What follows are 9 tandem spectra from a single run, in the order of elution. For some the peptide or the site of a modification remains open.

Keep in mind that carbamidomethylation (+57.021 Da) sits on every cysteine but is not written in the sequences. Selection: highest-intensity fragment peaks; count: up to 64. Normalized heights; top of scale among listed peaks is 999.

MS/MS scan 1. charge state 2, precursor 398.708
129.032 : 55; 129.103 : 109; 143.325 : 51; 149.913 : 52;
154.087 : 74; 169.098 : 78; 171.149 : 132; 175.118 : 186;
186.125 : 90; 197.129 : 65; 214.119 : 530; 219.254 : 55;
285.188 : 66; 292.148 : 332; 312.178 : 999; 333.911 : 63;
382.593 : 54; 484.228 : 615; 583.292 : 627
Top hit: VNAEAHR, 25%; or VNEAAHR, 15%
Another sequence also explains some of the peaks.
Precursor neutral mass: 795.401 Da
Ion assignments (first sequence): 175.118 y1, 186.125 a2, 214.119 b2, 292.148 y5^2, 312.178 y2, 583.292 y5

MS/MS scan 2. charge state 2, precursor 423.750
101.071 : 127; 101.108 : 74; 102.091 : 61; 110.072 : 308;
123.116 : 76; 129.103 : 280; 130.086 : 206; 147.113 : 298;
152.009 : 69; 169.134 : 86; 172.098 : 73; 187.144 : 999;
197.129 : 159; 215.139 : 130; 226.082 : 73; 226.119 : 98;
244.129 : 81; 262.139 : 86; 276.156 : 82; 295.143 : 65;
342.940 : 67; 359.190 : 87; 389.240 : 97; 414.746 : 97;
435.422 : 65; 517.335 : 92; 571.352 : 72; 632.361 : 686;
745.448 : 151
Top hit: TLDKLEK, 95%
Chemical formula: C37H67N9O13; Share of listed intensity explained: 71%; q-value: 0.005; Organism: Ramazzottius varieornatus; Precursor neutral mass: 845.485 Da; Residues the ladder does not order: none
Ion assignments: 101.108 immonium K, 129.103 y1-H2O, 130.086 y1-NH3, 147.113 y1, 187.144 a2, 197.129 b2-H2O, 215.139 b2, 244.129 internal DK, 276.156 y2, 389.240 y3, 414.746 prec-H2O^2, 517.335 y4, 632.361 y5, 745.448 y6

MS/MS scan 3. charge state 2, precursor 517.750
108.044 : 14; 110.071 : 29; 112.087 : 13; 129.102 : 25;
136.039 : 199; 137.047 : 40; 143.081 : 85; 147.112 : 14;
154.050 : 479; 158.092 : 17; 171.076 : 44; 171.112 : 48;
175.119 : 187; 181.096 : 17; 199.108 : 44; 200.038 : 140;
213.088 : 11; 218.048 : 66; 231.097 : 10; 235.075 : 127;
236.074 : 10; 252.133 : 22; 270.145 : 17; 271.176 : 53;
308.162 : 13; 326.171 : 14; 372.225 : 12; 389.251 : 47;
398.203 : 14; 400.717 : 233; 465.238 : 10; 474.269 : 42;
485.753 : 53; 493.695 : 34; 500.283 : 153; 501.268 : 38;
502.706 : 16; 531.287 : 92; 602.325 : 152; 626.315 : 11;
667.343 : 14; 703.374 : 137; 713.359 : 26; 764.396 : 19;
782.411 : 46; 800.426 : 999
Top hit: SM[Oxidation]PTAGAIDR, 98%
Chemical formula: C41H71N13O16S; Share of listed intensity explained: 59%; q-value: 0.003; Precursor neutral mass: 1033.485 Da; Residues the ladder does not order: S1-M2, A7-D9
Ion assignments: 112.087 immonium R-NH3, 158.092 y1-NH3, 171.076 b2-CH4SO, 171.112 internal PT-CO, 175.119 y1, 181.096 internal PT-H2O, 199.108 internal PT, 235.075 b2, 252.133 internal PTA-H2O, 270.145 internal PTA, 398.203 internal PTAGA, 400.717 y8^2, 474.269 y4, 485.753 prec-CH4SO^2, 531.287 y5, 602.325 y6, 703.374 y7, 782.411 y8-H2O, 800.426 y8

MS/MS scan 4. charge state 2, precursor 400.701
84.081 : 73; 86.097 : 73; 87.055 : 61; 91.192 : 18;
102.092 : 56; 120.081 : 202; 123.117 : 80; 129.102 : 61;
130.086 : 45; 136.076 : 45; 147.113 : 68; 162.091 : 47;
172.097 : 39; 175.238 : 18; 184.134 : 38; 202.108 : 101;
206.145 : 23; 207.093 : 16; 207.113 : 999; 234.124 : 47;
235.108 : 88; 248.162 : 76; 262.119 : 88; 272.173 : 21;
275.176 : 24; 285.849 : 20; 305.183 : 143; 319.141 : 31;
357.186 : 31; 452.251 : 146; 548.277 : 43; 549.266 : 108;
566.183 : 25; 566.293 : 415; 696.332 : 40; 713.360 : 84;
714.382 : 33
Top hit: SFNFGTK, 98%
Chemical formula: C37H53N9O11; Share of listed intensity explained: 81%; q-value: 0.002; Organism: Ramazzottius varieornatus; Precursor neutral mass: 799.387 Da; Residues the ladder does not order: none
Ion assignments: 84.081 immonium K-NH3, 87.055 immonium N, 120.081 immonium F, 129.102 y1-H2O, 130.086 y1-NH3, 147.113 y1, 207.113 a2, 234.124 internal FN-CO, 235.108 b2, 248.162 y2, 262.119 internal FN, 305.183 y3, 319.141 internal NFG, 357.186 y6^2, 452.251 y4, 548.277 y5-H2O, 549.266 y5-NH3, 566.293 y5, 696.332 y6-NH3, 713.360 y6

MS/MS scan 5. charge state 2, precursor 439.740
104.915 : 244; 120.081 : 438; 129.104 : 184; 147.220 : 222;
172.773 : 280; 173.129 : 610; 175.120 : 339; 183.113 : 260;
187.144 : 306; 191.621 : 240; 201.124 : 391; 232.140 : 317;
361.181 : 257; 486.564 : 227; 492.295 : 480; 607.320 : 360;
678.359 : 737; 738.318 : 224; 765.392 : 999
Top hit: LSADFIGR, 99%
Chemical formula: C39H63N11O12; Share of listed intensity explained: 69%; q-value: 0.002; Organism: Ramazzottius varieornatus; Precursor neutral mass: 877.465 Da; Residues the ladder does not order: F5-I6
Ion assignments: 120.081 immonium F, 173.129 a2, 175.120 y1, 183.113 b2-H2O, 201.124 b2, 232.140 y2, 492.295 y4, 607.320 y5, 678.359 y6, 765.392 y7

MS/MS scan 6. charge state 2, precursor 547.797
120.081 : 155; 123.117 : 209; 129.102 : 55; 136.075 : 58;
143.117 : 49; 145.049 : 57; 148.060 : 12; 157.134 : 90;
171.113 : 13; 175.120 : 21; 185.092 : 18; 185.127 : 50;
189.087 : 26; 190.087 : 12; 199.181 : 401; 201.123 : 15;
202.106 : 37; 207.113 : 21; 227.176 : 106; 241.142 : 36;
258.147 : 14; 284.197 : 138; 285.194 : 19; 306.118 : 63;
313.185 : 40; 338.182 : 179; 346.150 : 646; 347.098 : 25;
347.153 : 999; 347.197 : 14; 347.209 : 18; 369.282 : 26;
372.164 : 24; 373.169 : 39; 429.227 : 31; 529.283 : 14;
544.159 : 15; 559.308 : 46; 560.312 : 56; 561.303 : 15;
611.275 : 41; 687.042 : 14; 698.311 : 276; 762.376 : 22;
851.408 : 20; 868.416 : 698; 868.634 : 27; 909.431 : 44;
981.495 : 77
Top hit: IIGISGTDYR, 90%
Chemical formula: C48H79N13O16; Share of listed intensity explained: 40%; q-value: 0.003; Organism: Ramazzottius varieornatus; Precursor neutral mass: 1093.579 Da; Residues the ladder does not order: G6-D8
Ion assignments: 136.075 immonium Y, 175.120 y1, 199.181 a2, 227.176 b2, 258.147 internal GIS, 284.197 b3, 338.182 y2, 611.275 y5, 698.311 y6, 868.416 y8, 981.495 y9

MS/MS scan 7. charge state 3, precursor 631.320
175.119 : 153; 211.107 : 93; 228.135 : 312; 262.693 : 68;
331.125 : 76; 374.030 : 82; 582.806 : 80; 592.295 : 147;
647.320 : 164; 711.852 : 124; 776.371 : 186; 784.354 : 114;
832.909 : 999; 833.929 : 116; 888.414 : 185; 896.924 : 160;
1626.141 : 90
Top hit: VQLEEESEFRLEVER, 99%
Chemical formula: C81H130N22O30; Share of listed intensity explained: 78%; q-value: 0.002; Organism: Ramazzottius varieornatus; Precursor neutral mass: 1890.938 Da; Residues the ladder does not order: S7-E14
Ion assignments: 175.119 y1, 211.107 b2-NH3, 228.135 b2, 582.806 y9^2, 647.320 y10^2, 711.852 y11^2, 776.371 y12^2, 832.909 y13^2, 888.414 y14-NH3^2, 896.924 y14^2

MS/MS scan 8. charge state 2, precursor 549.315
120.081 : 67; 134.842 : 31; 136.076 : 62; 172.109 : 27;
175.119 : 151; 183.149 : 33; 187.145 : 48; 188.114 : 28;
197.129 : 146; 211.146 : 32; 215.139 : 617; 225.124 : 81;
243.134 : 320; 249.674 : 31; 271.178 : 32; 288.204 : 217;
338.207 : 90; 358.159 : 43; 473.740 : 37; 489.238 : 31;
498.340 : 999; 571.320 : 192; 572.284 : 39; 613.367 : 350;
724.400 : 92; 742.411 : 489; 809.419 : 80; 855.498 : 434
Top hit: ELLEDPIIR, 99%
Chemical formula: C49H84N12O16; Share of listed intensity explained: 84%; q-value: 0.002; Organism: Ramazzottius varieornatus; Precursor neutral mass: 1096.615 Da; Residues the ladder does not order: E1-L2, P6-I7
Ion assignments: 175.119 y1, 183.149 internal PI-CO, 211.146 internal PI, 215.139 a2, 225.124 b2-H2O, 243.134 b2, 249.674 y4^2, 271.178 y2-NH3, 288.204 y2, 338.207 b3-H2O, 358.159 internal LED, 498.340 y4, 613.367 y5, 724.400 y6-H2O, 742.411 y6, 855.498 y7

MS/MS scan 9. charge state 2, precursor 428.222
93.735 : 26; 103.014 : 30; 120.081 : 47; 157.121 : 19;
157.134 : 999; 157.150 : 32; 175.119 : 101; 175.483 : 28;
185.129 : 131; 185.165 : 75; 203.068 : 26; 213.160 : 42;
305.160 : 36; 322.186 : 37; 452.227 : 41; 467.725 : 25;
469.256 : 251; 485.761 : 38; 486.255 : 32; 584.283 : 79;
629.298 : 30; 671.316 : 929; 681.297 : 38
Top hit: AISDFFR, 90%
Chemical formula: C40H58N10O11; Share of listed intensity explained: 87%; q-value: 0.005; Organism: Ramazzottius varieornatus; Precursor neutral mass: 854.429 Da; Residues the ladder does not order: A1-I2
Ion assignments: 120.081 immonium F, 157.134 a2, 175.119 y1, 185.129 b2, 203.068 internal SD, 305.160 y2-NH3, 322.186 y2, 452.227 y3-NH3, 469.256 y3, 584.283 y4, 671.316 y5

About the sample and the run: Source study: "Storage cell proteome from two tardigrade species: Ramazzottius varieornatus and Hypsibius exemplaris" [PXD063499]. The study's record names Ramazzottius varieornatus and Hypsibius exemplaris. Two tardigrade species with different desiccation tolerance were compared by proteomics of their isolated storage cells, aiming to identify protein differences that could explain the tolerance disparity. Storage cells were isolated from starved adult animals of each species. Experimental condition: material: storage cells; treatment: starved 48 h. The digestion used trypsin. Run on Orbitrap Exploris 480, fragmented with HCD.